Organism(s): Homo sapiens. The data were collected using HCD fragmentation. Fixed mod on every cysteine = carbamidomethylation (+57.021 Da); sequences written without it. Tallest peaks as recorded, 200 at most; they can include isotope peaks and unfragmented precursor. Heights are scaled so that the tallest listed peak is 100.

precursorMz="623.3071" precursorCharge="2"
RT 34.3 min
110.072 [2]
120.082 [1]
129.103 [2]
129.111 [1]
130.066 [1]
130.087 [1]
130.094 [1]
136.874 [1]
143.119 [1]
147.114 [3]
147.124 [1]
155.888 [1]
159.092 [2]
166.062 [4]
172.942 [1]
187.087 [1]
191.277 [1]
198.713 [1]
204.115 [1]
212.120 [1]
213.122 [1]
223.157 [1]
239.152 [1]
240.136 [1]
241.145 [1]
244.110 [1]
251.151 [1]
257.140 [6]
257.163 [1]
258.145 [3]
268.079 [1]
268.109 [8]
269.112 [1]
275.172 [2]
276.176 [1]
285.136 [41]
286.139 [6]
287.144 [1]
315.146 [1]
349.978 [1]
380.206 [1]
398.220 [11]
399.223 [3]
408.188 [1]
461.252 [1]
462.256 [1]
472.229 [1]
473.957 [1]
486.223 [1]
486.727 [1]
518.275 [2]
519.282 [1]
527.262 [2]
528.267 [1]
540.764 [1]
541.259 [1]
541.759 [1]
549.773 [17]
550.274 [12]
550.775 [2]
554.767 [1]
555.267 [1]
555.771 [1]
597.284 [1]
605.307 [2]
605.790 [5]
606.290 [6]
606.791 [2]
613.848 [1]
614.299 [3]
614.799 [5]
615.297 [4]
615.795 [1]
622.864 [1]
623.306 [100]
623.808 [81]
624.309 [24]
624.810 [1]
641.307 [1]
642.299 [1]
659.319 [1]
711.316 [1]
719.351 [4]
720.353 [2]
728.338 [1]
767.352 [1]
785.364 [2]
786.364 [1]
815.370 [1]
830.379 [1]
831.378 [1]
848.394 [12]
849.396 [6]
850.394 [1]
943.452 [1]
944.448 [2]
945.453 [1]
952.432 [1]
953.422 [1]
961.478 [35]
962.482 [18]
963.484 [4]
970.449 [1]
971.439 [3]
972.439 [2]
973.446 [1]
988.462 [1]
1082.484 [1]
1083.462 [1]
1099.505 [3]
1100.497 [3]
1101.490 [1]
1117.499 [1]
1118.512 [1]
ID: FHLENSGWQK
ID confidence: 0.99
Runners-up: n/a
Explained intensity: 91%; Bond coverage: 9 of 9; Source protein: Plastin-3 (PLS3, P13797); Protein positions: 279-288; Protein's organism: Homo sapiens; Precursor neutral mass: 1244.600 Da; Order not fixed by the main ion series: none
Assignments:
ion	m/z
prec(2+)	623.306
prec(2+)+i	623.808
b2	285.136
y8	961.478
prec(2+)+2i	624.309
y8+i	962.482
y9(2+)	549.773
y7	848.394
y9(2+)+i	550.274
b3	398.220
b2+i	286.139
y7+i	849.396
a2	257.140
prec-NH3(2+)	614.799
prec-NH3(2+)+i	615.297
y8+2i	963.484
y6	719.351
b8	971.439
y1	147.114
b3+i	399.223
prec-H2O(2+)	614.299
b9	1099.505
y2	275.172
y1-H2O	129.103
immonium W	159.092
y9(2+)+2i	550.775
immonium H	110.072
b7	785.364
y4	518.275
y5	605.307
b4	527.262
b8+i	972.439
y8-NH3	944.448
y6+i	720.353
y1-NH3	130.087
y7-H2O	830.379
y9-NH3(2+)	541.259
immonium F	120.082
y7-H2O+i	831.378
b6	728.338
b5	641.307
b7+i	786.364
internal-HL	251.151
y2-H2O	257.163
y3	461.252
a8	943.452
y7+2i	850.394
b4+i	528.267
y8-NH3+i	945.453
prec-NH3(2+)+2i	615.795
prec(2+)+3i	624.810
b8(2+)+i	486.727
b8(2+)	486.223
b7-H2O	767.352
b3-H2O	380.206
b8+2i	973.446
b9-NH3	1082.484
y9-NH3(2+)+i	541.759
y3+i	462.256
y4+i	519.282
b8-H2O	953.422
b6-NH3	711.316
b2+2i	287.144
internal-HL-CO	223.157
y9-H2O(2+)	540.764
y2+i	276.176
internal-GW	244.110
internal-WQ	315.146